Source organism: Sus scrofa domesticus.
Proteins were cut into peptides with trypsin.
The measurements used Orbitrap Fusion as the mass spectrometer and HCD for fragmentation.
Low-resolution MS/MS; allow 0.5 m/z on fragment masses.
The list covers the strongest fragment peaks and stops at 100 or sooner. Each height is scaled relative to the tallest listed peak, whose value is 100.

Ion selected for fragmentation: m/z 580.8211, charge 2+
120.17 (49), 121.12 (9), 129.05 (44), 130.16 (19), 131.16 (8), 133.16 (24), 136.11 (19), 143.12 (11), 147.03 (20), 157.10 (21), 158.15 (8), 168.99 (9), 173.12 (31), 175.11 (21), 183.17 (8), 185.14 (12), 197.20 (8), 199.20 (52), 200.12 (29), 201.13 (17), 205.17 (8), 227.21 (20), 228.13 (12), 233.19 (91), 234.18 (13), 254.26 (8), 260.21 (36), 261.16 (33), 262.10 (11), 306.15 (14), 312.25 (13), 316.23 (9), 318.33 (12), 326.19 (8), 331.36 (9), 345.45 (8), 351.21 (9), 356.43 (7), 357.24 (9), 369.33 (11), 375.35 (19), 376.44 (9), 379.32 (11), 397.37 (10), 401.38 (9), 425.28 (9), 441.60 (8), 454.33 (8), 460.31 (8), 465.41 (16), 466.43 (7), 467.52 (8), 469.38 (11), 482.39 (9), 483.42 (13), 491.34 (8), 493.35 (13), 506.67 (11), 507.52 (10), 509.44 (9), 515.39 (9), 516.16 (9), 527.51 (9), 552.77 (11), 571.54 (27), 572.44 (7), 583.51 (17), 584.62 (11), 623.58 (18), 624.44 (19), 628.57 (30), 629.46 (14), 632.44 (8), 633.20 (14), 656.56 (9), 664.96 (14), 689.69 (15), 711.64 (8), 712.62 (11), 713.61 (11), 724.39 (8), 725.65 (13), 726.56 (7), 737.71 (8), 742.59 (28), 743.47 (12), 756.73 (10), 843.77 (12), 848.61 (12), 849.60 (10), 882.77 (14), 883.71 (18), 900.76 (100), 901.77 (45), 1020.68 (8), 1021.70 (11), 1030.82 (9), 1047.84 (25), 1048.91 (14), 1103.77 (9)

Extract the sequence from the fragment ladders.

At charge 2+, a precursor m/z of 580.8211 gives a neutral mass of 1159.628 Da.

y series, read from the C-terminus, beginning at water plus a proton (19.018):
y2 260.21: +241.19 = possibly K/Q + L/I
y3 375.35: +115.14 = D
y5 571.54: +196.19 = possibly P + V
y6 628.57: +57.03 = G
y7 742.59: +114.02 = N
y8 843.77: +101.18 = T
y9 900.76: +56.99 = G
y10 1047.84: +147.08 = F
What is left from the last y ion to MH+: 112.79 = L/I

The steps fix LFGTNG<196.19>D<241.19>, where a mass stands for residues that they leave open. Any L could be I.

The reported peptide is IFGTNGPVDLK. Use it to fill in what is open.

The gap of 196.19 is PV, calculated 196.121.
The gap of 241.19 is LK, calculated 241.179.
The peptide's calculated mass is 1159.624 Da.

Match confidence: 99%
Marked peaks: F immonium (120.17) | a2 (233.19) | y2 (260.21) | b3 (318.33) | y3 (375.35) | b4-H2O (401.38) | y5 (571.54) | y6 (628.57) | y6 iso1 (629.46) | y7 (742.59) | y7 iso1 (743.47) | y8 (843.77) | y9 (900.76) | y9 iso1 (901.77) | y10 (1047.84) | y10 iso1 (1048.91)